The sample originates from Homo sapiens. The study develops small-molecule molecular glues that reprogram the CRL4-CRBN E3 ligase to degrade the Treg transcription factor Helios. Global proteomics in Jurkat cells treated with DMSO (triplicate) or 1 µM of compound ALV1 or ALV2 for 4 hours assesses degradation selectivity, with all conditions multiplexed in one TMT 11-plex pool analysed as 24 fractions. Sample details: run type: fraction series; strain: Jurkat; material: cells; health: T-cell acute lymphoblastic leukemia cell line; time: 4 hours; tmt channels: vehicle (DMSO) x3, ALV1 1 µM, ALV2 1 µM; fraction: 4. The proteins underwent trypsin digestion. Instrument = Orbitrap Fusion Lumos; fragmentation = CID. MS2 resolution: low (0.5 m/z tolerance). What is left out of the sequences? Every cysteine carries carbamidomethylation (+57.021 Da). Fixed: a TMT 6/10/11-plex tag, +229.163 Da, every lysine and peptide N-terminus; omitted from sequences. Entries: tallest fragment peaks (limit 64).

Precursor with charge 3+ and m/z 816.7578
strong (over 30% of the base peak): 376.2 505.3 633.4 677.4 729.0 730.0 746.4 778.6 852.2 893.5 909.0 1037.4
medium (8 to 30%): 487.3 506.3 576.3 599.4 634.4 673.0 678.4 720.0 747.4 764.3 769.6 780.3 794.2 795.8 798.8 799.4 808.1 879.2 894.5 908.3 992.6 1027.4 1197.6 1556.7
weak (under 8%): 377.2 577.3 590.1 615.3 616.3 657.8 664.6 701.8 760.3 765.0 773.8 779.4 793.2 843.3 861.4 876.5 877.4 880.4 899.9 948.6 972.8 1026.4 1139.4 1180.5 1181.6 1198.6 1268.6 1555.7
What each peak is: 852.2 = b13++ | 1037.4 = b16++ | 778.6 = b12++ | 633.4 = y3 | 505.3 = y2 | 677.4 = b4 | 729.0 = b11++ | 893.5 = y5 | 376.2 = y1 | 746.4 = y4 | 634.4 = y3 M+1 | 894.5 = y5 M+1 | 678.4 = b4 M+1 | 908.3 = b14++ | 576.3 = b3 | 747.4 = y4 M+1 | 506.3 = y2 M+1 | 769.6 = b12-H2O++ | 794.2 = y11++ | 720.0 = b11-H2O++ | 487.3 = y2-H2O | 992.6 = y6 | 1555.7 = b12 | 876.5 = y5-NH3 | 1180.5 = b9 | 377.2 = y1 M+1 | 861.4 = b6 | 616.3 = y3-NH3 | 615.3 = y3-H2O | 1181.6 = b9 M+1 | 1268.6 = y8 | 948.6 = b7
First choice: QAFTPSSTMM(+15.99)EVFLQEK
Estimated confidence: 90%
Alternative assignments: QAFTPSSTM(+15.99)MEVFLQEK [10%]
PTMs: oxidation on M10 | Molecular formula: C103[13C]8H176N22[15N]2O33S2 | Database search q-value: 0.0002 | Protein's organism: Homo sapiens | Precursor neutral mass: 2447.252 Da